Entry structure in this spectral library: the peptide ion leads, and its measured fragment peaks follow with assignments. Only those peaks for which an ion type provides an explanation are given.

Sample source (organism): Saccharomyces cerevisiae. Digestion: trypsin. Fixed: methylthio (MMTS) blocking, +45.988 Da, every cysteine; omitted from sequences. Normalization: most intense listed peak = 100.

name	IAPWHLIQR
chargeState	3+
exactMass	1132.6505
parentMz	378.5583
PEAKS
110.072:30 (imm H)
157.134:54 (a2)
159.092:33 (imm W)
175.119:20 (y1)
185.130:26 (b2)
286.153:8 (y2-NH3)
303.181:14 (y2)
317.184:17 (y7+++)
333.707:44 (y5++)
399.237:45 (y3-NH3)
416.263:29 (y3)
418.233:18 (y6-NH3++)
421.200:15 (int. PWH)
426.749:18 (y6++)
475.274:32 (y7++)
510.792:10 (y8++)
534.284:5 (int. PWHL)
666.406:100 (y5)
852.492:33 (y6)
Est. probability: 99%